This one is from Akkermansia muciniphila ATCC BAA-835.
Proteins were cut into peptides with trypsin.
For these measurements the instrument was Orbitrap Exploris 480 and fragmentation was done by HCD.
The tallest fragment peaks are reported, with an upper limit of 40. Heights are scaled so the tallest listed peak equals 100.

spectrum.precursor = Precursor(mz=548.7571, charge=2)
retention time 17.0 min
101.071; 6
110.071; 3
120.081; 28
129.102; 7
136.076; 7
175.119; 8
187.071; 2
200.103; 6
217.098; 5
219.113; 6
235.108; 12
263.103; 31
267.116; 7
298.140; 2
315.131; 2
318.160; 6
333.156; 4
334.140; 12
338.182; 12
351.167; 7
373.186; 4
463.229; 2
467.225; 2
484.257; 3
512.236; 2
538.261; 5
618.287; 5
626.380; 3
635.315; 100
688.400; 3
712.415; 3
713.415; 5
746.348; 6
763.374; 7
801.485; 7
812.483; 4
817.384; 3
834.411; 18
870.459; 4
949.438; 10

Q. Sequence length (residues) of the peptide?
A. Length: 9 residues.

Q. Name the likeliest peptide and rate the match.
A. FDAQPAEYR (confidence 99%)

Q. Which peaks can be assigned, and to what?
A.
mz,ion
101.071,immonium Q
120.081,immonium F
136.076,immonium Y
175.119,y_1
187.071,int. DA
200.103,int. AQ
235.108,a_2
263.103,b_2
298.140,int. PAE
315.131,int. DAQ
318.160,y_5^2+
334.140,b_3
338.182,y_2
373.186,y_6-H2O^2+
467.225,y_3
538.261,y_4
618.287,y_5-NH3
635.315,y_5
746.348,y_6-NH3
763.374,y_6
817.384,y_7-NH3
834.411,y_7
949.438,y_8

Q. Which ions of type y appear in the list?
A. y1, y2, y3, y4, y5, y6, y7 and y8.